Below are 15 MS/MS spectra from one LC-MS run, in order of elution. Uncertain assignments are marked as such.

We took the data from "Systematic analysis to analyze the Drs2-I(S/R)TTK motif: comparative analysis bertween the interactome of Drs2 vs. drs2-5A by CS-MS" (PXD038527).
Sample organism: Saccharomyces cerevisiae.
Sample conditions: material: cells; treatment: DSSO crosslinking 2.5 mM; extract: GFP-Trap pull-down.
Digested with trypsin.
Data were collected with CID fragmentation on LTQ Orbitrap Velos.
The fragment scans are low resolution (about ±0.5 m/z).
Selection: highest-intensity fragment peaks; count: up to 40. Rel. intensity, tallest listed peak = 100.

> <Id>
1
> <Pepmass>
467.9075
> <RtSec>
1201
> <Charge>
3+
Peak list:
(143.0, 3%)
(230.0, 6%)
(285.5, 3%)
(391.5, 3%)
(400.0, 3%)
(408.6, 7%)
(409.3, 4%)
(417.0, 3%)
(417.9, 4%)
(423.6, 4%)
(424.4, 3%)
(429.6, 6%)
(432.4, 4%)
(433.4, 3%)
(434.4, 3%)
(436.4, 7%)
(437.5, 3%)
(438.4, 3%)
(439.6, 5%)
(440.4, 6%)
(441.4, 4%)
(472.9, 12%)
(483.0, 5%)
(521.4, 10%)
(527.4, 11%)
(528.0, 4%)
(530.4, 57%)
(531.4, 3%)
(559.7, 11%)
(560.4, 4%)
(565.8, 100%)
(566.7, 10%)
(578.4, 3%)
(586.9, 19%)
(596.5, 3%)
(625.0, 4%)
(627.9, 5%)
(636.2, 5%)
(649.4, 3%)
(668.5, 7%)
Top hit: DNIN[Deamidated]KVAERGER (prob. 0.75) or something else (prob. 0.25)
Labelled peaks: b2 at 230.0 | y8++ at 472.9 | b9++ or y9-H2O++ at 521.4 | y9++ at 530.4 | y10++ at 586.9

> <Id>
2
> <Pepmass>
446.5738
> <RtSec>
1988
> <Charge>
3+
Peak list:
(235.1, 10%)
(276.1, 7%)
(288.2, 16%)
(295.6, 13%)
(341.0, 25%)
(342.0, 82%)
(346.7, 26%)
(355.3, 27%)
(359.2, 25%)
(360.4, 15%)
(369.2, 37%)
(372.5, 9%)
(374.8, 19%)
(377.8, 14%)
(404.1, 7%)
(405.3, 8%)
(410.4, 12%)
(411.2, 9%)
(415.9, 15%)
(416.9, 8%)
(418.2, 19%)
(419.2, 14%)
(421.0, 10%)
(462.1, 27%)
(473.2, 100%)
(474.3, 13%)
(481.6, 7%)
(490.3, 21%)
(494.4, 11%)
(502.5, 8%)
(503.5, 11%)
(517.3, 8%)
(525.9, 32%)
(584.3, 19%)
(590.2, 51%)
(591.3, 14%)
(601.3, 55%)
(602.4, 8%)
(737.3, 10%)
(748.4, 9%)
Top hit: PHVQQFQNAIR (prob. 0.99)
Labelled peaks: b2 at 235.1 | y2 at 288.2 | b5++ at 295.6 | y3 at 359.2 | b6++ at 369.2 | y6++ at 374.8 | b4 at 462.1 | y4 at 473.2 | y4 isotope at 474.3 | b8++ at 490.3 | b9++ at 525.9 | y5-NH3 at 584.3 | b5 at 590.2 | b5 isotope at 591.3 | y5 at 601.3 | y5 isotope at 602.4 | b6 at 737.3 | y6 at 748.4

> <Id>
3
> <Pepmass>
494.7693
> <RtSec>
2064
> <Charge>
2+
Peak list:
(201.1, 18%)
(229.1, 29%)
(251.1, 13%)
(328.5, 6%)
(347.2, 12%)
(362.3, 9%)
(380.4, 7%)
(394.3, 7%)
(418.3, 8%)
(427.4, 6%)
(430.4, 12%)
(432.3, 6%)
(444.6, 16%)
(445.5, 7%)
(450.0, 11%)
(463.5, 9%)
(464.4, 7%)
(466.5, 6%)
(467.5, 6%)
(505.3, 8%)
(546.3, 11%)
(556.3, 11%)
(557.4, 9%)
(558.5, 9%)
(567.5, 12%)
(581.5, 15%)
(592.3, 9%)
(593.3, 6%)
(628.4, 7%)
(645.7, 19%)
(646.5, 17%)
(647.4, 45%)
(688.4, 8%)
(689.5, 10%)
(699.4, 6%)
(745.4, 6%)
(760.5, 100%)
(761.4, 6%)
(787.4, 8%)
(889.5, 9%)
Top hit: VEITNIN[Deamidated]GK (prob. 0.85) or VEITN[Deamidated]INGK (prob. 0.05)
Too few site-determining ions to place the modification firmly.
Labelled peaks under the best match: a2 at 201.1 | b2 at 229.1 | y4 at 432.3 | y5 at 546.3 | y6 at 647.4 | y7 at 760.5 | y7 isotope at 761.4 | y8 at 889.5

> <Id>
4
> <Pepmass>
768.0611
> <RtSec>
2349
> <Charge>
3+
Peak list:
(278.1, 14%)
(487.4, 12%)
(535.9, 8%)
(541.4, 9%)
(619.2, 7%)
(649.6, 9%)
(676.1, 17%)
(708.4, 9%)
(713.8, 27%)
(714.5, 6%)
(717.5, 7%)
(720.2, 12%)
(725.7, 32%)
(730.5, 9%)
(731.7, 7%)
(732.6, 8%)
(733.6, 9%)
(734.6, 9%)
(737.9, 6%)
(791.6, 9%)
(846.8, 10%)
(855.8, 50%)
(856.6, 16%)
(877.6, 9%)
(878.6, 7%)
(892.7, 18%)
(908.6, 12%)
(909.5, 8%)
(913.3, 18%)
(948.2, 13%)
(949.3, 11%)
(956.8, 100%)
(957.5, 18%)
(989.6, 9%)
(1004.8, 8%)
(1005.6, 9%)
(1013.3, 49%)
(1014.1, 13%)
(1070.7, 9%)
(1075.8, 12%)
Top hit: YNISDSRPHVQQFQN[Deamidated]AIRK (prob. 0.85) or YNISDSRPHVQQFQ[Deamidated]NAIRK (prob. 0.10)
Too few site-determining ions to place the modification firmly.
Labelled peaks under the best match: b2 at 278.1 | y4 at 487.4 | b9++ at 535.9 | b11++ at 649.6 | y17+++ at 676.1 | y6 at 730.5 | y14++ at 855.8 | y7 at 877.6 | b15++ at 908.6 | y15++ at 913.3 | y16++ at 956.8 | y8 at 1005.6 | y17++ at 1013.3

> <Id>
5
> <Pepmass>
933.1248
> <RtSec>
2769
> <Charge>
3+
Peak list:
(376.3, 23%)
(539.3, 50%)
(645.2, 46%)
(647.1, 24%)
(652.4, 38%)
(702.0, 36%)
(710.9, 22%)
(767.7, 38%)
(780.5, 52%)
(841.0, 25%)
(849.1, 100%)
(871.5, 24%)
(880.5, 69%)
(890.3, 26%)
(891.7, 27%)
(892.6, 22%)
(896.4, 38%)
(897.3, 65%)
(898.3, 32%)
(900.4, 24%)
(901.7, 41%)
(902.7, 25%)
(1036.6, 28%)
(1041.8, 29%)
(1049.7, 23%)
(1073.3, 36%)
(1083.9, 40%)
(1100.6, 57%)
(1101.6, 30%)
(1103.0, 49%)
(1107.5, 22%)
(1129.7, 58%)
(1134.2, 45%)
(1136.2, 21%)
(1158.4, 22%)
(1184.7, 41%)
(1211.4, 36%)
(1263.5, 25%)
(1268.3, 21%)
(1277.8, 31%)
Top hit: NNSLTTQNNIYLQQQQQQLYNSR via the M+1 peak (prob. 0.90)
Labelled peaks: y3 at 376.3 | y4 at 539.3 | y10++ at 647.1 | y5 at 652.4 | y11++ at 710.9 | y12++ at 767.7 | y6 at 780.5 | y13++ at 849.1 | y8 at 1036.6 | b18++ at 1073.3 | y17++ at 1083.9 | b10 at 1100.6 | b10 isotope at 1101.6 | b19++ at 1129.7 | y18++ at 1134.2 | y19++ at 1184.7 | b20++ at 1211.4 | b21++ at 1268.3

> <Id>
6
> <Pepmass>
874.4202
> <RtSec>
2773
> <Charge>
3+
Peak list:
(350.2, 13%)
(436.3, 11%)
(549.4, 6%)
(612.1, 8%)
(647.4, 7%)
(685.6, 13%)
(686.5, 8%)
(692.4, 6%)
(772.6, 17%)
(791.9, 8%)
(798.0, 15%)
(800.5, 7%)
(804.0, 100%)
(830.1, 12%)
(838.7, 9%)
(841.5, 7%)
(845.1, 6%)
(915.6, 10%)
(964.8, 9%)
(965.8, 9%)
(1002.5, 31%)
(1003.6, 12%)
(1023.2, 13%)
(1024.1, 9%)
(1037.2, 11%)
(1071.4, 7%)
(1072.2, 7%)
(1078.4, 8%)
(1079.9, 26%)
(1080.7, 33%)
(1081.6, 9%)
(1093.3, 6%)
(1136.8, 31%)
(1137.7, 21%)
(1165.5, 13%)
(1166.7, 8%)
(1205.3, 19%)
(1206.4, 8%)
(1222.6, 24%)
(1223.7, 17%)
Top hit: VIHINDSLAN[Deamidated]SSFGYSDNHISTTK (prob. 0.90)
Labelled peaks: b3 at 350.2 | y4 at 436.3 | y5 at 549.4 | y11++ at 612.1 | y12++ at 685.6 | b6 at 692.4 | y14++ at 772.6 | y7 at 800.5 | y22+++ at 804.0 | y15++ at 830.1 | y23+++ at 841.5 | b16-H2O++ at 845.1 | y8 at 915.6 | y9 at 1002.5 | y9 isotope at 1003.6 | y19++ at 1023.2 | b19++ at 1037.2 | y20++ at 1079.9 | y21++ at 1136.8 | y10 at 1165.5 | y10 isotope at 1166.7 | y22++ at 1205.3 | y11 at 1222.6 | y11 isotope at 1223.7

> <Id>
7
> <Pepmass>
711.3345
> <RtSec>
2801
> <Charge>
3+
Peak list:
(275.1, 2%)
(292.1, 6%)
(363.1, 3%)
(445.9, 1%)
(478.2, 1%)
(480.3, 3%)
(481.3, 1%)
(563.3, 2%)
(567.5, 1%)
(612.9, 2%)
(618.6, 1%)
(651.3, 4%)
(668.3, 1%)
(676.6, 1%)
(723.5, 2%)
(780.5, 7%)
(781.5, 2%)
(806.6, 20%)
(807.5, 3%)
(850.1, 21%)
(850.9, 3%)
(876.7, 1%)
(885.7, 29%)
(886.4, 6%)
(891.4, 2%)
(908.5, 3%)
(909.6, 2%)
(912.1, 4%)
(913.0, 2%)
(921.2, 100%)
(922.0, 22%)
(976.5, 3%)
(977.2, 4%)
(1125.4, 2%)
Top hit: YQAASPDEGALVQGGADLGYK with a sodium ion in place of a proton (+21.982 Da); the site is not settled (prob. 0.90)
Labelled peaks: b2 at 292.1 | b3 at 363.1 | y4 at 480.3 | b12++ at 612.9 | y8 at 780.5 | y8 isotope at 781.5 | y16++ at 806.6 | y17++ at 850.1 | y18++ at 885.7 | y9-NH3 at 891.4 | y9 at 908.5 | y9 isotope at 909.6 | y19++ at 921.2

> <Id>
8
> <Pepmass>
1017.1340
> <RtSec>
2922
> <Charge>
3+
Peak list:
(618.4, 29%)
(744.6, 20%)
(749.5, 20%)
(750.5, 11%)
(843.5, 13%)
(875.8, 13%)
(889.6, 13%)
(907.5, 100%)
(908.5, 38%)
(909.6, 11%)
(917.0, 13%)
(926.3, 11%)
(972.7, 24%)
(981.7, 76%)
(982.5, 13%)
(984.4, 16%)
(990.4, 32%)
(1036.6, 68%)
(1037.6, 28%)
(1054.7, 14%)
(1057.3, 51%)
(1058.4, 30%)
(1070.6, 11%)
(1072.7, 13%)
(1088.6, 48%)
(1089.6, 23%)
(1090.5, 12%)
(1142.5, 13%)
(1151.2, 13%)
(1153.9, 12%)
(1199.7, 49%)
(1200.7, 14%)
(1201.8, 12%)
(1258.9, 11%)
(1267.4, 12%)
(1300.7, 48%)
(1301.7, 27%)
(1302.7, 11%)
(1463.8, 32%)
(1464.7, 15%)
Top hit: NMN[Deamidated]GKVVSEQPNSSLYTYEGTMTLNDR (prob. 0.60) or N[Deamidated]MNGKVVSEQPNSSLYTYEGTMTLNDR (prob. 0.20) or NMNGKVVSEQ[Deamidated]PNSSLYTYEGTMTLNDR (prob. 0.05) or something else (prob. 0.15)
Too few site-determining ions to place the modification firmly.
Labelled peaks under the best match: y5 at 618.4 | b7 at 744.6 | y6 at 749.5 | y6 isotope at 750.5 | b16++ or y15++ at 875.8 | y8-H2O at 889.6 | y8 at 907.5 | y8 isotope at 908.5 | b17++ at 926.3 | y17-H2O++ at 972.7 | y17++ at 981.7 | y9 at 1036.6 | y9 isotope at 1037.6 | b10-H2O at 1070.6 | b10 at 1088.6 | b10 isotope at 1089.6 | b21++ at 1151.2 | y20++ at 1153.9 | y10 at 1199.7 | y10 isotope at 1200.7 | b23++ at 1267.4 | y11 at 1300.7 | y11 isotope at 1301.7 | y12 at 1463.8 | y12 isotope at 1464.7

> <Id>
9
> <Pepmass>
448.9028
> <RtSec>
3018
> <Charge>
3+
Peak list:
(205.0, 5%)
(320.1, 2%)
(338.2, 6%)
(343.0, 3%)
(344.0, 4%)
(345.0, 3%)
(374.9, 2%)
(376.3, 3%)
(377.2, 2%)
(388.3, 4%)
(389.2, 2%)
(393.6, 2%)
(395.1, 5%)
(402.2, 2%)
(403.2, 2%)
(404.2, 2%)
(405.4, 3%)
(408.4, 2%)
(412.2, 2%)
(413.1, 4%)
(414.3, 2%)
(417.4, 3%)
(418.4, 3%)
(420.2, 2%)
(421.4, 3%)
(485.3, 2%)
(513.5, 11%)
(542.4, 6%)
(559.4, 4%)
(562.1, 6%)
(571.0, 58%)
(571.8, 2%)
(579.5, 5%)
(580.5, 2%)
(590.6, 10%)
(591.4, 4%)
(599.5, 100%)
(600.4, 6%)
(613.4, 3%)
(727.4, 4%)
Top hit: FGN[Deamidated]GLKNAFTFK (prob. 0.95)
Labelled peaks: b2 at 205.0 | b3 at 320.1 | b8++ at 402.2 | y9++ at 513.5 | y4 at 542.4 | y10++ at 571.0 | y11-H2O++ or b11-H2O++ at 590.6 | y11++ at 599.5 | y5 at 613.4 | y6 at 727.4

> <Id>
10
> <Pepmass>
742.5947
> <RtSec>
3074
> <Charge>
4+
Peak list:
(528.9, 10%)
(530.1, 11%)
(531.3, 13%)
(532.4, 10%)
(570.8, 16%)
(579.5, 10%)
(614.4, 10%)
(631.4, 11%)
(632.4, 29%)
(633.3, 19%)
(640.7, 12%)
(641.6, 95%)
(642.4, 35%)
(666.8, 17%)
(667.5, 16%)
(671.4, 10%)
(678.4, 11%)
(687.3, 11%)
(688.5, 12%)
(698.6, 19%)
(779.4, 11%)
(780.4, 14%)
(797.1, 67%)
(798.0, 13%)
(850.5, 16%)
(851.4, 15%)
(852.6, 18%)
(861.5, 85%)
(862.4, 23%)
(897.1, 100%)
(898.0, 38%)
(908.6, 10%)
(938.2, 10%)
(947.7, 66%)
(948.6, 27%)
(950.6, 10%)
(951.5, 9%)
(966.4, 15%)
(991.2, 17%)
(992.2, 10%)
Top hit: AN[Deamidated]SDKELNNSTAEIFSEAHDDFVEKR (prob. 0.35) or ANSDKELN[Deamidated]NSTAEIFSEAHDDFVEKR (prob. 0.25) or ANSDKELNN[Deamidated]STAEIFSEAHDDFVEKR (prob. 0.25) or something else (prob. 0.15)
Too few site-determining ions to place the modification firmly.
Labelled peaks under the best match: y4 at 531.3 | y5 at 678.4 | b13++ at 688.5 | y13++ at 797.1 | y14++ at 861.5 | y15++ at 897.1 | y7 at 908.6 | y16++ at 947.7 | y17++ at 991.2

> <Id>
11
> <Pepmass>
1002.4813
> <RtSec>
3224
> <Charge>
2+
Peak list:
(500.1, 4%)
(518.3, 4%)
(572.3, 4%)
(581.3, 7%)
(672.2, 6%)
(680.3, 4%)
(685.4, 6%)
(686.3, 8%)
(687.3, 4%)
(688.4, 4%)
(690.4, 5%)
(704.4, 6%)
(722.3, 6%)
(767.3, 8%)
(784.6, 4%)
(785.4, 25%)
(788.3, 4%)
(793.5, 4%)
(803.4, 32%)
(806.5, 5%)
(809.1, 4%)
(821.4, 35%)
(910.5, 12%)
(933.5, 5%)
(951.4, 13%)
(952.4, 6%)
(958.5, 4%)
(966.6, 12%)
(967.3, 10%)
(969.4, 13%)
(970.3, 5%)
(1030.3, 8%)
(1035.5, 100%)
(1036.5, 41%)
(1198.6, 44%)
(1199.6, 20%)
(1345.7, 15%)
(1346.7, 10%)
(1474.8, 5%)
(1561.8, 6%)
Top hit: ALSGNSQ[Deamidated]FYPEEVTFVSK (prob. 0.85) or ALSGN[Deamidated]SQFYPEEVTFVSK (prob. 0.10)
Too few site-determining ions to place the modification firmly.
Labelled peaks under the best match: y9++ at 518.3 | y5 at 581.3 | y6 at 680.3 | b8-H2O at 788.3 | b8 at 806.5 | y16++ at 910.5 | b9-H2O at 951.4 | b9 at 969.4 | b9 isotope at 970.3 | y9 at 1035.5 | y9 isotope at 1036.5 | y10 at 1198.6 | y10 isotope at 1199.6 | y11 at 1345.7 | y11 isotope at 1346.7 | y12 at 1474.8 | y13 at 1561.8

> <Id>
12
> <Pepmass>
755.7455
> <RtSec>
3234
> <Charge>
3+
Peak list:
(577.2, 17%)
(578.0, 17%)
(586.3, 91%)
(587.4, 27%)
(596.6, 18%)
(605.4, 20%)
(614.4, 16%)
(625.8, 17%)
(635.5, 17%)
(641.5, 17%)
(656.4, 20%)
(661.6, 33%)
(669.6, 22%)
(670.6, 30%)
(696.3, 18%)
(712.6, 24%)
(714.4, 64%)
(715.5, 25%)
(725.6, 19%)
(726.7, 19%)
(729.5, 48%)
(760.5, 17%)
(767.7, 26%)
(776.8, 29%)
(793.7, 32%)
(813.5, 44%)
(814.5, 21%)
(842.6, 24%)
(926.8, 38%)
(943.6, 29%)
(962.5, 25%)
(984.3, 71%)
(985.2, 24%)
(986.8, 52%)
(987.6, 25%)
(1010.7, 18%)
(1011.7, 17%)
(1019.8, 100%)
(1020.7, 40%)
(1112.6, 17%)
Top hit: NLADGEIRNEPITIN[Deamidated]NVLLR (prob. 0.85) or NLADGEIRNEPITINN[Deamidated]VLLR (prob. 0.10)
Too few site-determining ions to place the modification firmly.
Labelled peaks under the best match: y10++ at 577.2 | b11++ at 605.4 | y5 at 614.4 | b7-NH3 at 696.3 | b13++ at 712.6 | y6 at 729.5 | y7 at 842.6 | y16++ at 926.8 | y8 at 943.6 | y17++ at 984.3 | y18++ at 1019.8 | b10 at 1112.6

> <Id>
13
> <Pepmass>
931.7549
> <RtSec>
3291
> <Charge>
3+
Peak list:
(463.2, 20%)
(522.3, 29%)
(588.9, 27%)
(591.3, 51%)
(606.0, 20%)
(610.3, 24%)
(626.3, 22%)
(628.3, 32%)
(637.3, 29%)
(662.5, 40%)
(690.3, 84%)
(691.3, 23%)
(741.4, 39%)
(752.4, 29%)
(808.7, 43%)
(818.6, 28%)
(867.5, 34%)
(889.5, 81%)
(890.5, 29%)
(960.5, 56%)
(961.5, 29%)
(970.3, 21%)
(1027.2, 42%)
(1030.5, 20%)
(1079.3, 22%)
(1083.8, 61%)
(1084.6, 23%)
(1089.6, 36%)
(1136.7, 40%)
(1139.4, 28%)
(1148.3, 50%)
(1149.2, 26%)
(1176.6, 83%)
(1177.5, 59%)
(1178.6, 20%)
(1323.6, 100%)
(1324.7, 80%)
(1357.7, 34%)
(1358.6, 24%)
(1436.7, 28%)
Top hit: AN[Ammonia-loss]SDKELNNSTAEIFSEAHDDFVEK (prob. 0.70) or something else (prob. 0.30)
Labelled peaks: y4 at 522.3 | y10++ at 588.9 | b12-H2O++ at 606.0 | b6-H2O at 610.3 | b6 at 628.3 | y5 at 637.3 | y11++ at 662.5 | b7 at 741.4 | y6 at 752.4 | y21+++ at 808.7 | y7 at 889.5 | y7 isotope at 890.5 | y8 at 960.5 | y8 isotope at 961.5 | y17++ at 970.3 | y18++ at 1027.2 | b20++ at 1079.3 | y19++ at 1083.8 | y9 at 1089.6 | b21++ at 1136.7 | y20++ at 1148.3 | y10 at 1176.6 | y10 isotope at 1177.5 | y11 at 1323.6 | y11 isotope at 1324.7 | b13 at 1357.7 | b13 isotope at 1358.6 | y12 at 1436.7

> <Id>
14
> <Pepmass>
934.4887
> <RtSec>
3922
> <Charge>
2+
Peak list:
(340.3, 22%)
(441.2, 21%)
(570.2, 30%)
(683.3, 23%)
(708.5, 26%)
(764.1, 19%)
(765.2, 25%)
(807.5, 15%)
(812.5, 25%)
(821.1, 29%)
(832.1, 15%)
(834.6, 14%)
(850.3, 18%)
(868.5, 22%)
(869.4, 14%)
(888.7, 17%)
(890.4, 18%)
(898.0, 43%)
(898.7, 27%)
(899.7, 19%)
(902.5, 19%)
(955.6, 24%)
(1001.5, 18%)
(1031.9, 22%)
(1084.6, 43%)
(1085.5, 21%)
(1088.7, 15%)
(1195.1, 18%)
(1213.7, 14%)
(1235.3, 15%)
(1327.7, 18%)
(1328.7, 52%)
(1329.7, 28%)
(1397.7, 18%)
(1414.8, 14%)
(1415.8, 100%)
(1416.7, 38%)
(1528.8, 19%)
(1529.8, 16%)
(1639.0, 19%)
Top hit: ILLISN[Deamidated]EESNAIEFFK (prob. 0.95)
Labelled peaks: b3 at 340.3 | y3 at 441.2 | y4 at 570.2 | y5 at 683.3 | y12++ at 708.5 | y13++ at 765.2 | y14-H2O++ at 812.5 | y7 at 868.5 | y7 isotope at 869.4 | y8 at 955.6 | y9 at 1084.6 | y9 isotope at 1085.5 | y10 at 1213.7 | y11 at 1328.7 | y11 isotope at 1329.7 | y12-H2O at 1397.7 | y12 at 1415.8 | y12 isotope at 1416.7 | y13 at 1528.8 | y13 isotope at 1529.8

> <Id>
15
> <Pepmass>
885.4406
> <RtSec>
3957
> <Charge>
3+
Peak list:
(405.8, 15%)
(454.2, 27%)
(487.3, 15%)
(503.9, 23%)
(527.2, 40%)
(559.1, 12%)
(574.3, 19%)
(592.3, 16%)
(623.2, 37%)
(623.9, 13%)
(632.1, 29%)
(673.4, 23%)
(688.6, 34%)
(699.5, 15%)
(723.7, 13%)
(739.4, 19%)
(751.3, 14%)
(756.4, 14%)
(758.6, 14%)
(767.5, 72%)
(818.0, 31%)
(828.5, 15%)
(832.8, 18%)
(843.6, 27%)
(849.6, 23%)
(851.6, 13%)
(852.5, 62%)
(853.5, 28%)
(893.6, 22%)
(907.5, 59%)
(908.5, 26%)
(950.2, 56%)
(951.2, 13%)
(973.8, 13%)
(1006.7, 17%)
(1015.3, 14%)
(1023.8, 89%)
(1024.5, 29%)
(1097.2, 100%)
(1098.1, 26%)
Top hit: YANLFFLC[Trioxidation]TSAIQQVPHVSPTNR (prob. 0.90)
Labelled peaks: y7++ at 405.8 | y8++ at 454.2 | y4 at 487.3 | y9++ at 503.9 | y5 at 574.3 | b5-NH3 at 592.3 | y11++ at 632.1 | y6 at 673.4 | y12++ at 688.6 | b6-NH3 at 739.4 | b6 at 756.4 | y14-H2O++ at 758.6 | y14++ at 767.5 | y15++ at 818.0 | b7-NH3 at 852.5 | b7-NH3 isotope at 853.5 | y16++ at 893.6 | y8 at 907.5 | y8 isotope at 908.5 | y17++ at 950.2 | y9 at 1006.7 | y18++ at 1023.8 | y19++ at 1097.2